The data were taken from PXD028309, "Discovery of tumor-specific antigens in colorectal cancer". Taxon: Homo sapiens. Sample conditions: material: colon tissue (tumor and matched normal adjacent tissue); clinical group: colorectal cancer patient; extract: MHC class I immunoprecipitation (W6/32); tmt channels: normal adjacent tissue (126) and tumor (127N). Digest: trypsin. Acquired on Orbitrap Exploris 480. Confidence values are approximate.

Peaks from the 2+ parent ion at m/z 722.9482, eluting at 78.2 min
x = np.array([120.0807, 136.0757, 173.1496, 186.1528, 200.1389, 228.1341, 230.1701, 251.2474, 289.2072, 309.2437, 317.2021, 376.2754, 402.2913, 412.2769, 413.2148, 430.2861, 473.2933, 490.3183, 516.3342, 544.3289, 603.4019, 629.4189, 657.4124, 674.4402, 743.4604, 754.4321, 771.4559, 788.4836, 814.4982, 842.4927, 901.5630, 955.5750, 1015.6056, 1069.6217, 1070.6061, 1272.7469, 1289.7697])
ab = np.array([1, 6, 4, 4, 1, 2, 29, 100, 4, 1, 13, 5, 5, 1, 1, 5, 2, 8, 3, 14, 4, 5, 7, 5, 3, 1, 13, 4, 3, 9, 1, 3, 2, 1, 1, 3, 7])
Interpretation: [+229.1629]-SINLNAINK[+229.1629] (secure, 99%)
Modifications: a TMT 6/10/11-plex tag on the N-terminus and a TMT 6/10/11-plex tag on K9
Monoisotopic mass: 1443.8815 Da
Precursor error: +0.2 ppm
Share of listed intensity explained: 54%
Backbone bonds with an ion: 8 of 8
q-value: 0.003
Neutral mass: 1443.882 Da
Peak annotations:
tag ion 230.1701
a1 289.2072
b1 317.2021
y1 376.2754
a2 402.2913
b2-H2O 412.2769
NLNA internal 413.2148
b2 430.2861
y2-NH3 473.2933
y2 490.3183
a3 516.3342
b3 544.3289
y3 603.4019
a4 629.4189
b4 657.4124
y4 674.4402
a5 743.4604
b5-NH3 754.4321
b5 771.4559
y5 788.4836
a6 814.4982
b6 842.4927
y6 901.5630
b7 955.5750
y7 1015.6056
b8 1069.6217